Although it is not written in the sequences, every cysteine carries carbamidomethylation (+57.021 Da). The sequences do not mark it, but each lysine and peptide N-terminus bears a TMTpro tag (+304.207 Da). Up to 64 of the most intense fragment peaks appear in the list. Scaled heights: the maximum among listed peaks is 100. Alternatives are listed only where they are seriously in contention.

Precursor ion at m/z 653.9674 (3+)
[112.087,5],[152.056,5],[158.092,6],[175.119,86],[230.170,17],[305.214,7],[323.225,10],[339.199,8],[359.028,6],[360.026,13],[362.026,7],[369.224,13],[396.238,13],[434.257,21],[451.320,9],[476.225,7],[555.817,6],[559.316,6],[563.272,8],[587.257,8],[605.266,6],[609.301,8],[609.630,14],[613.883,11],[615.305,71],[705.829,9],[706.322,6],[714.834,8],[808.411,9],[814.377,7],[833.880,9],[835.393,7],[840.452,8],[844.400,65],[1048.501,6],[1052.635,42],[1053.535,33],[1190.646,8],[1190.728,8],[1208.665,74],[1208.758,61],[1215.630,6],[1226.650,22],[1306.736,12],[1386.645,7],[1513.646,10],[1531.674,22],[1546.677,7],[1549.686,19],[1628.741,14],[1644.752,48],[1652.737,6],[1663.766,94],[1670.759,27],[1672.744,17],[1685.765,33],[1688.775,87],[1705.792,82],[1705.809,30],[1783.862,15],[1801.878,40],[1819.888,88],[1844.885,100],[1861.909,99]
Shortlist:
1) ESRPS(ph)EEREWDR, 0.55
2) ES(ph)RPSEEREWDR, 0.40
Same sequence; the site is what is uncertain.
Protein match: Eukaryotic translation initiation factor 3 subunit A (Eif3a, P23116); Location: 1155-1166; Protein's organism: Mus musculus; Observed mass: 1958.880 Da
Labelled peaks (best match):
ion	m/z
imm. R-NH3	112.087
y1-NH3	158.092
y1	175.119
whole tag	305.214
b3++	339.199
b1	434.257
y3	476.225
y4-H2O	587.257
y4	605.266
y11-H3PO4++	714.834
b11-H3PO4++	844.400
b10-H2O	1652.737
b10	1670.759

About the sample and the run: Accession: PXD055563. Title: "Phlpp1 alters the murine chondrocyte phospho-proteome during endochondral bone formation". The sample was prepared from Mus musculus. Conditions of this sample: material: chondrocytes; extract: phosphopeptide enriched (Fe-NTA); fraction: 11. Digestion protease: trypsin. Acquired on Orbitrap Fusion Lumos.